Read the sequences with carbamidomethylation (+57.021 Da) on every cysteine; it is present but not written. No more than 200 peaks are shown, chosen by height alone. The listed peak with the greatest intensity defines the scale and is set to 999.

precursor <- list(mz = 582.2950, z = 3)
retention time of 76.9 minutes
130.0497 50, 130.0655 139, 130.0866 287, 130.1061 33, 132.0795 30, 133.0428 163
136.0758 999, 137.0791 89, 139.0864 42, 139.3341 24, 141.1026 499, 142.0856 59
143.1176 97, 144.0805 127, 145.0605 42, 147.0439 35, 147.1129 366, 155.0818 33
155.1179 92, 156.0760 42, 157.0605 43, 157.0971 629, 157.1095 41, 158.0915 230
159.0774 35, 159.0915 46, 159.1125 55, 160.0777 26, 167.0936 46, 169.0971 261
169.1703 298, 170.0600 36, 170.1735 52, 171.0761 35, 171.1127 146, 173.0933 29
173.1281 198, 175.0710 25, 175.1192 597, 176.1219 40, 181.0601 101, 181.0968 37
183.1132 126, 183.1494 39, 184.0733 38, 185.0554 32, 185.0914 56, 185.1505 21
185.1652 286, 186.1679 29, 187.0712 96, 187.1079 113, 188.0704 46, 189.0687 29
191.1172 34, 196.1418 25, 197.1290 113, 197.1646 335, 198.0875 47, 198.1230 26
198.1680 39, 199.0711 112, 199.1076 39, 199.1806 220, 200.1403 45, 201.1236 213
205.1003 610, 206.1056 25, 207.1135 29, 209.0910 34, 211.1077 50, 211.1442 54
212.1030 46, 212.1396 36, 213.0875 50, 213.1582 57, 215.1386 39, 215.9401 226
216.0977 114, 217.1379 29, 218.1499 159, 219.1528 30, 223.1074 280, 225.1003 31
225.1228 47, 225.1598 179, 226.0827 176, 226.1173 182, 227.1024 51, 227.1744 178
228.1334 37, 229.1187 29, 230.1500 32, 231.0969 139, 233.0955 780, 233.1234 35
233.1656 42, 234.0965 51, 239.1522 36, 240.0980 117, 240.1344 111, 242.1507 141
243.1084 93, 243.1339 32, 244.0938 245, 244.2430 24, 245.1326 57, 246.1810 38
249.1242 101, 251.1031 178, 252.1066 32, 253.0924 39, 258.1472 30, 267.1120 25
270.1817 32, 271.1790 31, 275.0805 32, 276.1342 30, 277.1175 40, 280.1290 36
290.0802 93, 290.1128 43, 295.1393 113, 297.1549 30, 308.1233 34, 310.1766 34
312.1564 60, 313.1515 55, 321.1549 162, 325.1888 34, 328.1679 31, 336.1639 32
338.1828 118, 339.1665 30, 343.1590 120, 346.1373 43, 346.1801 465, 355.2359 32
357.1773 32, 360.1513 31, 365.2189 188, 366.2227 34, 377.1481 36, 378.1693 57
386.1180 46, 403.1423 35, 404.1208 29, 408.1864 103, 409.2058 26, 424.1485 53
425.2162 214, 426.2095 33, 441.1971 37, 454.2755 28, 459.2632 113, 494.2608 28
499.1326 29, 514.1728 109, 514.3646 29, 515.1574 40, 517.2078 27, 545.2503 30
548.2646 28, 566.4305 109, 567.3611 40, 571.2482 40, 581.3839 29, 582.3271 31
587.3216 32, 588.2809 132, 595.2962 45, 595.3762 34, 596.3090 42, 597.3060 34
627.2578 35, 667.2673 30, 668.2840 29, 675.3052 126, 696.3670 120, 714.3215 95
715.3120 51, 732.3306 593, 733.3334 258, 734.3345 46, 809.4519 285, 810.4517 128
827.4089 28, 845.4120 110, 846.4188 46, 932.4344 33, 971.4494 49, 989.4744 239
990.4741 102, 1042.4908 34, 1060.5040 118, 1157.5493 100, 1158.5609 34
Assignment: TMLLQPAGSLGSYSYR isolated at M+1
Certainty: high
Elemental formula: C77H122N20O24S; Share of listed intensity explained: 38%; Protein: Prostaglandin-H2 D-isomerase (PTGDS, P41222); Taxon: Homo sapiens; Precursor neutral mass: 1743.863 Da (M+1 peak); Stretches of unproven order: T1-M2, G8-S9
Fragment ions: [(175.1192, "y1 +R"), (338.1828, "y2 +Y"), (425.2162, "y3 +S"), (588.2809, "y4 +Y"), (675.3052, "y5 +S"), (732.3306, "y6 +G"), (845.4120, "y7 +L"), (989.4744, "y9 +GS"), (1060.5040, "y10 +A"), (1157.5493, "y11 +P"), (233.0955, "b2 +TM"), (346.1801, "b3 +L"), (459.2632, "b4 +L"), (587.3216, "b5 +Q"), (157.1095, "y1-H2O"), (158.0915, "y1-NH3"), (321.1549, "y2-NH3"), (408.1864, "y3-NH3"), (571.2482, "y4-NH3"), (714.3215, "y6-H2O"), (715.3120, "y6-NH3"), (827.4089, "y7-H2O"), (971.4494, "y9-H2O"), (1042.4908, "y10-H2O"), (328.1679, "b3-H2O"), (205.1003, "a2"), (198.0875, "internal-AGS-H2O"), (216.0977, "internal-AGS"), (226.1173, "internal-PAG"), (240.1344, "internal-GSL-H2O"), (258.1472, "internal-GSL"), (290.1128, "internal-GSY-H2O"), (297.1549, "internal-QPA"), (308.1233, "internal-GSY"), (313.1515, "internal-PAGS"), (355.2359, "internal-LLQ"), (136.0758, "imm Y"), (137.0791, "imm Y M+1"), (176.1219, "y1 M+1"), (206.1056, "a2 M+1"), (234.0965, "b2 M+1"), (733.3334, "y6 M+1"), (734.3345, "y6 M+2"), (846.4188, "y7 M+1"), (990.4741, "y9 M+1"), (1158.5609, "y11 M+1")]

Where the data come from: Taxonomy: Homo sapiens. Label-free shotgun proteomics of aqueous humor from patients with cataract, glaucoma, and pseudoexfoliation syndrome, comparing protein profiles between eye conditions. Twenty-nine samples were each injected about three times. Experimental condition: material: aqueous humor; method: label-free shotgun LC-MS/MS, Q Exactive. Proteins were proteolysed with trypsin. Fragment ions were generated by HCD.